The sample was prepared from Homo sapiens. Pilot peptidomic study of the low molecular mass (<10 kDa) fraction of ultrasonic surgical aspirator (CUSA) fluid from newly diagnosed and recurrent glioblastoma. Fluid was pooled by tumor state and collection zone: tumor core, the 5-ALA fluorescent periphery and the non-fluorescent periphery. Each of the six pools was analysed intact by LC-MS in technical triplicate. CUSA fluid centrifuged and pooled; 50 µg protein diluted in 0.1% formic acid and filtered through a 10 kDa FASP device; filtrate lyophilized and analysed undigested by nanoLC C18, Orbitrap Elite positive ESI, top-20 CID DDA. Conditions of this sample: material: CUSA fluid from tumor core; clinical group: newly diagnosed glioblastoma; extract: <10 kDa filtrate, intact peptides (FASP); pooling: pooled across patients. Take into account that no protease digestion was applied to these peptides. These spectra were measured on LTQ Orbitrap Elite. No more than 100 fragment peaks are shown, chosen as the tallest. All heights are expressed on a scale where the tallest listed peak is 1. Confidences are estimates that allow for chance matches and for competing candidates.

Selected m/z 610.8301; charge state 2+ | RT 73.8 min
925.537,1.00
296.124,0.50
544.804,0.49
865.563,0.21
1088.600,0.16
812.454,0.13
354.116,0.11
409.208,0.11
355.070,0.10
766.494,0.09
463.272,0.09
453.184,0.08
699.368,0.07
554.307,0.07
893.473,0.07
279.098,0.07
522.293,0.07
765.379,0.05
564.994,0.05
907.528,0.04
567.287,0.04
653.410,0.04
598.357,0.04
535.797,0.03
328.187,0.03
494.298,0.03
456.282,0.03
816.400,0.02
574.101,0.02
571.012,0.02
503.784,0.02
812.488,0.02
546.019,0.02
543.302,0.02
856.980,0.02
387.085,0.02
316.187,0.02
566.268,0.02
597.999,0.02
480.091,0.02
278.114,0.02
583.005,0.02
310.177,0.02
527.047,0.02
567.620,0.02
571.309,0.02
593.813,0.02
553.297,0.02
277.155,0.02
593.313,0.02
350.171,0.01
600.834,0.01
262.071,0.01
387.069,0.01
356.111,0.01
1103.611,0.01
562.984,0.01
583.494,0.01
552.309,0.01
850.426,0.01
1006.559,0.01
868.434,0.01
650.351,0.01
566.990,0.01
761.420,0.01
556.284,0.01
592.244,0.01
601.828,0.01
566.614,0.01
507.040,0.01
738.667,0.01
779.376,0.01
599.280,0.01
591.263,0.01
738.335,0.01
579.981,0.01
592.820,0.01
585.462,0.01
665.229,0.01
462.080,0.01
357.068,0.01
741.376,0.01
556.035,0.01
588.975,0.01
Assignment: (+42.01)-ATLKDQLIYN, probability 0.99
Modified residues: acetylation on the N-terminus | Precursor mass error: +0.6 ppm | Order not shown by the fragments: none
Fragment matches:
| m/z | ion |
|---|---|
| 296.124 | y2+ |
| 409.208 | y3+ |
| 522.293 | y4+ |
| 650.351 | y5+ |
| 765.379 | y6+ |
| 893.473 | y7+ |
| 1006.559 | y8+ |
| 503.784 | y8++ |
| 554.307 | y9++ |
| 328.187 | b3+ |
| 456.282 | b4+ |
| 571.309 | b5+ |
| 699.368 | b6+ |
| 812.454 | b7+ |
| 925.537 | b8+ |
| 463.272 | b8++ |
| 1088.600 | b9+ |
| 544.804 | b9++ |
| 278.114 | y2-H2O+ |
| 279.098 | y2-NH3+ |
| 310.177 | b3-H2O+ |
| 553.297 | b5-H2O+ |
| 277.155 | b5-H2O++ |
| 907.528 | b8-H2O+ |
| 535.797 | b9-H2O++ |
| 601.828 | p-H2O++ |